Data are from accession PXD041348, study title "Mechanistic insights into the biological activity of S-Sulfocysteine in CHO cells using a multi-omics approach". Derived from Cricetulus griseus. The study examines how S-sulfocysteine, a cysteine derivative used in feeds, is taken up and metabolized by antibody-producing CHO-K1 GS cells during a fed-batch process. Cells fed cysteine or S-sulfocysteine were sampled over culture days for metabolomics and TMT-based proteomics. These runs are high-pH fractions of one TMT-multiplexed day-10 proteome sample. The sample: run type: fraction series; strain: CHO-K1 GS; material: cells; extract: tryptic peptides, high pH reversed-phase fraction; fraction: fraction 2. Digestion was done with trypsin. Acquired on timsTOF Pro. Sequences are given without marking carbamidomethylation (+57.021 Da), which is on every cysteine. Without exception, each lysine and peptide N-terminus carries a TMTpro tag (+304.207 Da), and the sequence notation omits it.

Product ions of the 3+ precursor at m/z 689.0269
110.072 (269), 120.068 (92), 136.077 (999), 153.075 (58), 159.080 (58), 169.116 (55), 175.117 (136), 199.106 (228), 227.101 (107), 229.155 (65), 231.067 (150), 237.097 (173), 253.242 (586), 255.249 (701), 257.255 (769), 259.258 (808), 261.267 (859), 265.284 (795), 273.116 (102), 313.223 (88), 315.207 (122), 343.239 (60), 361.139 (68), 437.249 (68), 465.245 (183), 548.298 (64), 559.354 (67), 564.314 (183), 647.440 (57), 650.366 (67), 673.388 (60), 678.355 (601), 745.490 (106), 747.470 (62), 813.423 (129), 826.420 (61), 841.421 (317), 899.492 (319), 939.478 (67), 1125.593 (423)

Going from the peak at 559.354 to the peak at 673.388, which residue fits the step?
Between the peaks lies a gap of 114.034, matching asparagine (N), for which the residue mass is 114.043.

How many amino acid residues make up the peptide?
It contains 15 residues.

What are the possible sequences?
CVNYVPEPENSALLR
Match confidence: secure

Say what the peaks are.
[(175.117, "y1"), (559.354, "y5"), (673.388, "y6"), (899.492, "y8"), (1125.593, "y10"), (465.245, "b1"), (564.314, "b2"), (678.355, "b3"), (841.421, "b4"), (437.249, "a1"), (650.366, "a3"), (813.423, "a4"), (136.077, "imm. Y")]

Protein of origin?
26S proteasome non-ATPase regulatory subunit 2 (Psmd2, A0A061IBI6), residues 236 to 250; the same sequence is also encoded elsewhere (other genes: 1).

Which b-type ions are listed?
b1, b2, b3 and b4.

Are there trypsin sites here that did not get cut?
None.

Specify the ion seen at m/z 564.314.
The peak at m/z 564.314 comes from b2, that is, the first 2 residues (CV), charge 1+.